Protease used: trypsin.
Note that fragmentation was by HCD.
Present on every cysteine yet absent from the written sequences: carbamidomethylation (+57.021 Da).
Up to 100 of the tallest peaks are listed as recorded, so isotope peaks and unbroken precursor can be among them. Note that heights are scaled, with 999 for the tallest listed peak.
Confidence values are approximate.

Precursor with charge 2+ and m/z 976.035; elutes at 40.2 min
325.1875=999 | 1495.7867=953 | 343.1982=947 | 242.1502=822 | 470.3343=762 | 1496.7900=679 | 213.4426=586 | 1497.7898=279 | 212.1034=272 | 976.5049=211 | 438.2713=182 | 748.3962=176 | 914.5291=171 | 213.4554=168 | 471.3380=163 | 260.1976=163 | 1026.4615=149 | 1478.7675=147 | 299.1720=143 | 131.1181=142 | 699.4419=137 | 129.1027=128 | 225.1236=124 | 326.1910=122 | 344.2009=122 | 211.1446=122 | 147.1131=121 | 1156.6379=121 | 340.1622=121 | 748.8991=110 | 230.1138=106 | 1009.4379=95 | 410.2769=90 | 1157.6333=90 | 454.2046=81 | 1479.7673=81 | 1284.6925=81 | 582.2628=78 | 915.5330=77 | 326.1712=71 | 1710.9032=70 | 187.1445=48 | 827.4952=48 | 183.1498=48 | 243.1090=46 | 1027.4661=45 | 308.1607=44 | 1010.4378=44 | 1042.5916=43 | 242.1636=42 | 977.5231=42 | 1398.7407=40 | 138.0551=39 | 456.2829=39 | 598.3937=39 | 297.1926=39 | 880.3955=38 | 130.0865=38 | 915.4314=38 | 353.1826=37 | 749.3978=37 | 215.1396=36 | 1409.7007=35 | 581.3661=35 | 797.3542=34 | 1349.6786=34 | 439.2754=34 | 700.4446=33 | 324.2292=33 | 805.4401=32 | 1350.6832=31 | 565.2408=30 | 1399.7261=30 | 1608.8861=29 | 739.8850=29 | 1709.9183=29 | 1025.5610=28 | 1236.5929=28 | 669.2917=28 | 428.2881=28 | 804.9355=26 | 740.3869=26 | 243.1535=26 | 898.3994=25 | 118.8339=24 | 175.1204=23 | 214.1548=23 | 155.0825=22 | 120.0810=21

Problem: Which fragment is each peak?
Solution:
  147.1131 y_1+ +K
  260.1976 y_2+ +L
  470.3343 y_4+ +PL
  598.3937 y_5+ +Q
  699.4419 y_6+ +T
  827.4952 y_7+ +Q
  914.5291 y_8+ +S
  1042.5916 y_9+ +Q
  1156.6379 y_10+ +N
  1284.6925 y_11+ +Q
  1398.7407 y_12+ +N
  1495.7867 y_13+ +P
  748.3962 y_13++
  1608.8861 y_14+ +L
  804.9355 y_14++
  1709.9183 y_15+ +T
  242.1502 b_2+ +IQ
  343.1982 b_3+ +T
  456.2829 b_4+ +L
  129.1027 y_1-H2O+
  130.0865 y_1-NH3+
  581.3661 y_5-NH3+
  1025.5610 y_9-NH3+
  1478.7675 y_13-NH3+
  739.8850 y_13-NH3++
  225.1236 b_2-NH3+
  325.1875 b_3-H2O+
  326.1712 b_3-NH3+
  438.2713 b_4-H2O+
  214.1548 a_2+
  428.2881 a_4+
  183.1498 LP-CO internal
  187.1445 TL-CO internal
  211.1446 LP internal
  212.1034 PN internal
  215.1396 TL internal
  230.1138 QT internal
  243.1090 NQ internal
  324.2292 PLL internal
  340.1622 PNQ internal
  454.2046 PNQN internal
  582.2628 PNQNQ internal
  669.2917 PNQNQS internal
  243.1535 b_2+ iso1
  326.1910 b_3-H2O+ iso1
  344.2009 b_3+ iso1
  439.2754 b_4-H2O+ iso1
  471.3380 y_4+ iso1
  700.4446 y_6+ iso1
  740.3869 y_13-NH3++ iso1
  748.8991 y_13++ iso1
  749.3978 y_13++ iso2
  805.4401 y_14++ iso1
  915.5330 y_8+ iso1
  1157.6333 y_10+ iso1
  1479.7673 y_13-NH3+ iso1
  1496.7900 y_13+ iso1
  1497.7898 y_13+ iso2

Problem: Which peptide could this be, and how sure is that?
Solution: IQTLPNQNQSQTQPLLK - secure